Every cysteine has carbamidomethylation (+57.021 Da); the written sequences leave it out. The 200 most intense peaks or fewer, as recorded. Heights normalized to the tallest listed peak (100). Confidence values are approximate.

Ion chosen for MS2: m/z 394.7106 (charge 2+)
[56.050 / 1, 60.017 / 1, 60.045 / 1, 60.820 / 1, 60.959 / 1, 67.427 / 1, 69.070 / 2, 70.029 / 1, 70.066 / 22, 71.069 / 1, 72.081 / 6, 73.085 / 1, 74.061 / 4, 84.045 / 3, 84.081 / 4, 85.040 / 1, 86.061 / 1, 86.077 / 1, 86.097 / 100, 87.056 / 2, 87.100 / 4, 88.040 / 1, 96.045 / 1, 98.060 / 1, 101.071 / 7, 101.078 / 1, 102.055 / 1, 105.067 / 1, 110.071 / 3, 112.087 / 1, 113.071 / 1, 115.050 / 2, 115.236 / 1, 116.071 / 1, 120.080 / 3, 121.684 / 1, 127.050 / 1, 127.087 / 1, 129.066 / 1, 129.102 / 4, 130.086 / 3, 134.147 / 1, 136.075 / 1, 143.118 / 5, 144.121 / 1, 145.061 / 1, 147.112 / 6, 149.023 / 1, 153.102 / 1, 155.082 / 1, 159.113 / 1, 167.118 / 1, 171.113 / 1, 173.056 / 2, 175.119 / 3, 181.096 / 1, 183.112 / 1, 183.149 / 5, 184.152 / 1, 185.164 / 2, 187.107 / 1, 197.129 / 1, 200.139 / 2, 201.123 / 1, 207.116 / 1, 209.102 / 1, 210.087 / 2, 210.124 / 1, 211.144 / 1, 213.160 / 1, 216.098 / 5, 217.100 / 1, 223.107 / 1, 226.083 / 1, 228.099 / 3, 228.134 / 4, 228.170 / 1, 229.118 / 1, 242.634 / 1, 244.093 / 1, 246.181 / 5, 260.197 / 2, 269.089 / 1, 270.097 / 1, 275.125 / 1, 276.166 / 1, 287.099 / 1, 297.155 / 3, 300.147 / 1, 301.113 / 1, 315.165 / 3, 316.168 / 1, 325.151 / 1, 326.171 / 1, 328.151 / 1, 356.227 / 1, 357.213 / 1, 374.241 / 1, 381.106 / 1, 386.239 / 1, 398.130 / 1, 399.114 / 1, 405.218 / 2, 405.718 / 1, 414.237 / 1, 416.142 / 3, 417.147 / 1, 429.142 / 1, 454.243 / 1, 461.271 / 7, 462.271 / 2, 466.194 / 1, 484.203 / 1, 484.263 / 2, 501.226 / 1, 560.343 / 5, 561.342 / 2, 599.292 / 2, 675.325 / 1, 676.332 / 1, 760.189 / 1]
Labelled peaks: imm S 60.045 | imm P 70.066 | imm P isotope 71.069 | a1 74.061 | imm E-H2O 84.045 | imm K-NH3 84.081 | imm L/I 86.097 | imm N 87.056 | imm L/I isotope 87.100 | imm E 102.055 | y1-H2O 129.102 | y1-NH3 130.086 | y1 147.112 | a2 171.113 | b2-H2O 181.096 | internal-NI-CO 200.139 | internal-NI 228.134 | y2 260.197 | internal-SNI-H2O 297.155 | internal-SNI 315.165 | internal-SNI isotope 316.168 | b3 328.151 | y3-H2O 356.227 | y3-NH3 357.213 | y3 374.241 | y4 461.271 | y4 isotope 462.271
Top hit: TPESNIK [fair]

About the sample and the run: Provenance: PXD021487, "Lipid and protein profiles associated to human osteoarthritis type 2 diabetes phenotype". The sample comes from Homo sapiens. Recorded for this sample: material: cartilage tissue; clinical group: osteoarthritis; extract: tryptic peptide digest. Cleavage enzyme: trypsin. Instrument: Q Exactive, HCD.